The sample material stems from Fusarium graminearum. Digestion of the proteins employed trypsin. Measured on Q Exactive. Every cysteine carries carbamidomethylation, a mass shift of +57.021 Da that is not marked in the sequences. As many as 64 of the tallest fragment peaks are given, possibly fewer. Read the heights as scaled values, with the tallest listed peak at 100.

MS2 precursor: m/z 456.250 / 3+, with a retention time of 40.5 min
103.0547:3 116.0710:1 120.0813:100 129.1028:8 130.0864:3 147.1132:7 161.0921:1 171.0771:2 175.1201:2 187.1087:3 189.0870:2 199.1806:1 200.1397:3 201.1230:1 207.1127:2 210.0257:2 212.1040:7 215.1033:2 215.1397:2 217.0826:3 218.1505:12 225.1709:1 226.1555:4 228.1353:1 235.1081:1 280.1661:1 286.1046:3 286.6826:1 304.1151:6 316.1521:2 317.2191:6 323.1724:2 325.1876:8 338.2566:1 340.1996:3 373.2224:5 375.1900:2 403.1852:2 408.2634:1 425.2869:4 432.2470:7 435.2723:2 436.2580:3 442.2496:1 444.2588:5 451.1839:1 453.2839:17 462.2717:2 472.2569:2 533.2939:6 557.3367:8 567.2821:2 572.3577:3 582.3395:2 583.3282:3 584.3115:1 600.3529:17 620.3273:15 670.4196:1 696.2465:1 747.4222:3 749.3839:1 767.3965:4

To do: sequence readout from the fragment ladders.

The precursor ion at m/z 456.250 carries charge 3+, so its neutral mass is 1365.728 Da.

From a start of water plus a proton (19.018), the y ions read from the C-terminal end:
y1 147.1132: +128.0954 = K
y2 218.1505: +71.0373 = A
y3 317.2191: +99.0686 = V
y4 432.2470: +115.0279 = D
y5 533.2939: +101.0469 = T
y6 620.3273: +87.0334 = S
y7 767.3965: +147.0692 = F
The last y ion falls 599.34 short of MH+, which corresponds to residues left unassigned

The b series goes from the N-terminus, and its starting value is a proton (1.007):
b2 226.1555: +225.1482 = perhaps K + P (order unknown)
b3 340.1996: +114.0441 = N
b4 453.2839: +113.0843 = L/I
b5 600.3529: +147.0690 = F
b6 747.4222: +147.0693 = F

These steps get as far as [gap 225.1482]NLFFSTDVAK, leaving the gaps open. Leu and Ile weigh the same, so both are written L.

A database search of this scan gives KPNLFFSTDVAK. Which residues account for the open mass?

225.1482 = KP (calculated 225.148)
Whole peptide: calculated 1365.729 Da, measured 1365.728.

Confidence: almost certain
Annotated peaks: 147.1132 = y1 +K, 218.1505 = y2 +A, 317.2191 = y3 +V, 432.2470 = y4 +D, 533.2939 = y5 +T, 620.3273 = y6 +S, 767.3965 = y7 +F, 226.1555 = b2 +KP, 340.1996 = b3 +N, 453.2839 = b4 +L, 600.3529 = b5 +F, 747.4222 = b6 +F, 129.1028 = y1-H2O, 130.0864 = y1-NH3, 200.1397 = y2-H2O, 201.1230 = y2-NH3, 749.3839 = y7-H2O, 323.1724 = b3-NH3, 435.2723 = b4-H2O, 436.2580 = b4-NH3, 582.3395 = b5-H2O, 583.3282 = b5-NH3, 425.2869 = a4, 572.3577 = a5, 161.0921 = ST-CO internal, 171.0771 = ST-H2O internal, 187.1087 = DV-CO internal, 189.0870 = ST internal, 207.1127 = FS-CO internal, 212.1040 = PN internal, 215.1033 = DV internal, 217.0826 = TD internal, 228.1353 = NL internal, 235.1081 = FS internal, 286.1046 = STD-H2O internal, 304.1151 = STD internal, 316.1521 = TDV internal, 325.1876 = PNL internal, 403.1852 = STDV internal, 451.1839 = FSTD internal, 472.2569 = PNLF internal, 120.0813 = imm F